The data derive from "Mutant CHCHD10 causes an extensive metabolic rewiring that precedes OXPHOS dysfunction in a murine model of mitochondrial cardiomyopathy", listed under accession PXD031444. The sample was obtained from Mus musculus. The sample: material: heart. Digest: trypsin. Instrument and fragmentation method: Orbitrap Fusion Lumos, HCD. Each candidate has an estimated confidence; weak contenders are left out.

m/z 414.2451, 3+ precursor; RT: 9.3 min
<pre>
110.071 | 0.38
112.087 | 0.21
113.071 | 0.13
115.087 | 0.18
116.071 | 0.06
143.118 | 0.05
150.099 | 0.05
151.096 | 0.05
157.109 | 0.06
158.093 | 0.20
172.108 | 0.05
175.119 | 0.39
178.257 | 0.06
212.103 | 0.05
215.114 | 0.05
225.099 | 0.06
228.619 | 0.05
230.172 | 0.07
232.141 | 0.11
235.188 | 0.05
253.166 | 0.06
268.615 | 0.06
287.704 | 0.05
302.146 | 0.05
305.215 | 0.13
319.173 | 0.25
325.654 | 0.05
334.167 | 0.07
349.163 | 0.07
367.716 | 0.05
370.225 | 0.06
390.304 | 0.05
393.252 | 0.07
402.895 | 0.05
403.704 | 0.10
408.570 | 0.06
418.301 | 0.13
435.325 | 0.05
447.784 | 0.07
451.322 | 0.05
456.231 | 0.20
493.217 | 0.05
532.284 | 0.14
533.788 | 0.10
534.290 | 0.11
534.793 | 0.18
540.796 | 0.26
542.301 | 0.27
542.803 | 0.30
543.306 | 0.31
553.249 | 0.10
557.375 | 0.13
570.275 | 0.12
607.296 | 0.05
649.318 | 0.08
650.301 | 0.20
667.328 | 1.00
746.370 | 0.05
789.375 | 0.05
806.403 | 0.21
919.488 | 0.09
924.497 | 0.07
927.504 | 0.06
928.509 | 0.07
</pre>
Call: (tmtpro)-LRPNHSGR
Confidence: high, 99%
PTMs: a TMTpro tag on the N-terminus
Chemical formula: C46[13C]7H90N18[15N]2O14
Calculated monoisotopic mass: 1239.7121 Da
Precursor mass error: +1.1 ppm
Matched intensity: 59%
Bond coverage: 7 of 7
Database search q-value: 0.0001
Organism: Mus musculus
Matched peaks: [(667.328, "y6"), (175.119, "y1"), (110.071, "immonium H"), (319.173, "y3"), (112.087, "immonium R-NH3"), (806.403, "y7-NH3"), (456.231, "y4"), (650.301, "y6-NH3"), (158.093, "y1-NH3"), (305.215, "cleaved tag"), (557.375, "b2-NH3"), (418.301, "b1"), (570.275, "y5"), (232.141, "y2"), (403.704, "y7-NH3²⁺"), (553.249, "y5-NH3"), (649.318, "y6-H2O"), (334.167, "y6²⁺"), (393.252, "b4²⁺"), (349.163, "int PNH"), (157.109, "y1-H2O"), (225.099, "int HS"), (408.570, "prec-NH3³⁺"), (215.114, "y2-NH3"), (302.146, "y3-NH3"), (390.304, "a1"), (287.704, "b2²⁺"), (228.619, "y4²⁺"), (325.654, "y6-NH3²⁺"), (212.103, "int PN"), (493.217, "int PNHSG")]